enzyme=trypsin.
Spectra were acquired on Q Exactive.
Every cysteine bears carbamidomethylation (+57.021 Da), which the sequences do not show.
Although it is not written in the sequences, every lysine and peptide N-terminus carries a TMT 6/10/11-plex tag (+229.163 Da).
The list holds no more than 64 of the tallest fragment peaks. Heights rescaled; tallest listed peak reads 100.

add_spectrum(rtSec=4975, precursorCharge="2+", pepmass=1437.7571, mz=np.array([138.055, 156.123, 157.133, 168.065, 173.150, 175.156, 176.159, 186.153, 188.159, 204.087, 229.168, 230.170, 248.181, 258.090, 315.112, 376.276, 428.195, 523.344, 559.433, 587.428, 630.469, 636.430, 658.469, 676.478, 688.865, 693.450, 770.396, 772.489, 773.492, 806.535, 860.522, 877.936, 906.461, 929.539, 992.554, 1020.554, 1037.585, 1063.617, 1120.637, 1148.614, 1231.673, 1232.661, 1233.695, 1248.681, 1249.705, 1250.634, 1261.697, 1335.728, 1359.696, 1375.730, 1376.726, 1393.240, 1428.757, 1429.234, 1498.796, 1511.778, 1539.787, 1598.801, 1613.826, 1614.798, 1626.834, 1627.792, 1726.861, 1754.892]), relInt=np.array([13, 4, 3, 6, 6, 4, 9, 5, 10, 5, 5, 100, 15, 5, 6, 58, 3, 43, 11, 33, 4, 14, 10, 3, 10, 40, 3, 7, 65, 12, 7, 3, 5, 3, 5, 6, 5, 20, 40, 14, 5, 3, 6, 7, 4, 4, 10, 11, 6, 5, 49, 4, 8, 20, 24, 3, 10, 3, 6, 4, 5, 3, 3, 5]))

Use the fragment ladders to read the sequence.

The precursor, m/z 1437.7571 with charge state 2+, has neutral mass 2873.500 Da.

y series, C-terminal end first, starting from the mass of water plus a proton (19.018):
y1 376.276: +357.258 = K(+229.16)
y2 523.344: +147.068 = F
y3 636.430: +113.086 = L/I
y4 693.450: +57.020 = G
y5 806.535: +113.085 = L/I
y7 1063.617: +257.082 = possibly C(+57.02) + P, or E + Q (order not shown)
y8 1120.637: +57.020 = G
y10 1335.728: +215.091 = possibly N + T, or Q + S (order not shown)
y11 1498.796: +163.068 = Y
y12 1613.826: +115.030 = D
Last y ion to MH+: 1260.68 = residues left unassigned

The b series goes from the N-terminus, and its starting value is a proton (1.007):
b1 587.428: +586.421 = K(+229.16) with the terminal +229.16
b2 658.469: +71.041 = A
b3 773.492: +115.023 = D
b4 860.522: +87.030 = S
b5 1020.554: +160.032 = C(+57.02)
b6 1148.614: +128.060 = Q
b7 1261.697: +113.083 = L/I
b8 1376.726: +115.029 = D
b9 1539.787: +163.061 = Y
b10 1626.834: +87.047 = S
b11 1754.892: +128.058 = Q

These steps get as far as KADSCQLDYSQG[257.082 Da]LGLFK, leaving the gaps open. Each L may be isoleucine.

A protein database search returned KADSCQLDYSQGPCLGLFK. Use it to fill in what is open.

Gap 257.082 -> PC[Carbamidomethyl] (257.083)
Whole peptide: calculated 2873.502 Da, measured 2873.500.

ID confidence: 0.99
Fragment annotation: {"376.28": "y1", "523.34": "y2", "636.43": "y3", "693.45": "y4", "806.54": "y5", "1063.62": "y7", "1120.64": "y8", "1335.73": "y10", "1498.80": "y11", "1613.83": "y12", "587.43": "b1", "658.47": "b2", "773.49": "b3", "860.52": "b4", "1020.55": "b5", "1148.61": "b6", "1261.70": "b7", "1376.73": "b8", "1539.79": "b9", "770.40": "b9 2+", "1626.83": "b10", "1754.89": "b11", "877.94": "b11 2+", "906.46": "b12 2+", "1231.67": "y9-NH3", "1359.70": "b8-NH3", "559.43": "a1", "630.47": "a2", "992.55": "a5", "1233.70": "a7", "1428.76": "parent-H2O 2+", "1429.23": "parent-NH3 2+", "258.09": "internal PC", "315.11": "internal GPC", "428.20": "internal GPCL", "230.17": "cleaved tag"}